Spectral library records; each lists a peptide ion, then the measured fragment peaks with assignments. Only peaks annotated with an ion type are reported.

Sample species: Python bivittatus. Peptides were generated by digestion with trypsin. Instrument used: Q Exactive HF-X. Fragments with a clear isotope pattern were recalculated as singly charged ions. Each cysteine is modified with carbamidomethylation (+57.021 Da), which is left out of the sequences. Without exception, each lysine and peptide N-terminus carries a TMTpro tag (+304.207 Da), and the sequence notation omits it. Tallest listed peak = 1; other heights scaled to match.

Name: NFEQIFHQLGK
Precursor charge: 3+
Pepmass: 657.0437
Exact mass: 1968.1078
m/z	I(rel)	Ion
110.072	0.88	imm H
120.081	0.33	imm F
257.140	0.06	int(FH-CO)
266.125	0.13	int(HQ)
285.135	0.12	int(FH)
305.214	0.12	tag ion
413.194	0.07	int(FHQ)
419.258	0.14	b1
451.320	0.21	y1
508.342	0.65	y2
566.326	0.21	b2
621.426	0.62	y3
695.368	0.43	b3
731.388	0.04	b9²⁺
731.471	0.05	y4-H2O
732.458	0.18	y4-NH3
749.485	0.31	y4
795.433	0.07	a4
823.428	1.00	b4
886.543	0.34	y5
908.515	0.11	a5
936.512	0.63	b5
1033.611	0.12	y6
1055.585	0.09	a6
1083.580	0.56	b6
1146.696	0.03	y7
1192.646	0.09	a7
1220.638	0.22	b7
1348.697	0.25	b8
1969.119	0.21	prec
$$$$
Est. probability: 99%

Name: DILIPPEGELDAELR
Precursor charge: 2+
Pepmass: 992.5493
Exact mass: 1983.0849
m/z	I(rel)	Ion
158.092	0.01	y1-NH3
175.119	0.06	y1
271.174	0.02	y2-NH3
288.203	0.11	y2
305.214	0.02	tag ion
420.241	0.27	b1
488.283	0.22	y4
505.331	0.03	a2
510.219	0.02	int(PPEGE)
533.325	0.21	b2
603.309	0.02	y5
618.414	0.05	a3
623.303	0.01	int(PPEGEL)
646.409	0.60	b3
716.393	0.04	y6
731.499	0.07	a4
759.494	0.49	b4
902.458	0.10	y8
1031.500	0.03	y9
1128.553	0.07	y10
1207.595	0.04	y11-H2O
1208.583	0.06	y11-NH3
1225.606	1.00	y11
1338.690	0.10	y12
1451.774	0.09	y13
1564.858	0.13	y14
1984.091	0.43	prec
$$$$
Est. probability: 99%